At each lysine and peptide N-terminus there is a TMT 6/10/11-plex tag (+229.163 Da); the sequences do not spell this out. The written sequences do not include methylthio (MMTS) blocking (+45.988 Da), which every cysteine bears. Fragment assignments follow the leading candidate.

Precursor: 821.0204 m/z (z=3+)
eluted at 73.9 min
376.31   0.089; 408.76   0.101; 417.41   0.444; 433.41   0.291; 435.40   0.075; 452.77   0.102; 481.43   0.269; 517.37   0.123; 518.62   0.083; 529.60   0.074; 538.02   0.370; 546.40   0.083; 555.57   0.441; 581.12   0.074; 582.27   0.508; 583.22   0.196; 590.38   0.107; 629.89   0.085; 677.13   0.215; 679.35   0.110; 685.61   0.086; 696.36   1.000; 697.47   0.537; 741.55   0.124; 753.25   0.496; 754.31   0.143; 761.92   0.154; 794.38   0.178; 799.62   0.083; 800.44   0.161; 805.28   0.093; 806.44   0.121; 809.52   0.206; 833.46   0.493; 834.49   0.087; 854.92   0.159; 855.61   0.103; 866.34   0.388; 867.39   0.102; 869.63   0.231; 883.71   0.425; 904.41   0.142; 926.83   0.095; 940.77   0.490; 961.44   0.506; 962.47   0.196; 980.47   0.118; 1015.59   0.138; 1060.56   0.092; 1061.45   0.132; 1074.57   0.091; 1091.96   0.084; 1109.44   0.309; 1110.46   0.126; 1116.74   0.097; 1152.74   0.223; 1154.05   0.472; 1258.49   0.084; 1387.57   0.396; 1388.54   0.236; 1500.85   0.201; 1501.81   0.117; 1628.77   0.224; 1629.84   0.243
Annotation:
* 376.31 = y1
* 433.41 = y2
* 582.27 = y3
* 696.36 = y4
* 833.46 = y5
* 417.41 = y5(2+)
* 904.41 = y6
* 452.77 = y6(2+)
* 961.44 = y7
* 481.43 = y7(2+)
* 1074.57 = y8
* 538.02 = y8(2+)
* 677.13 = y10(2+)
* 741.55 = y11(2+)
* 854.92 = y13(2+)
* 753.25 = b5
* 866.34 = b6
* 980.47 = b7
* 1109.44 = b8
* 1258.49 = b9
* 629.89 = b9(2+)
* 1387.57 = b10
* 1628.77 = b13
* 883.71 = b14(2+)
* 940.77 = b15(2+)
* 679.35 = y4-17
* 583.22 = y3+i
* 697.47 = y4+i
* 754.31 = b5+i
* 834.49 = y5+i
* 867.39 = b6+i
* 1110.46 = b8+i
* 1388.54 = b10+i
* 1629.84 = b13+i
Peptide call: TGCTDINECEIGAHNCGK
Confidence: very high
Competing matches: none
Precursor error: -1.9 ppm
Share of listed intensity explained: 68%
Bonds covered: 13 of 17

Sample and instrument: Material from Homo sapiens was analysed. Proteolysis was carried out with trypsin. Precursors were fragmented using CID; instrument: Orbitrap Fusion Lumos. The fragment scans are low resolution (about ±0.5 m/z).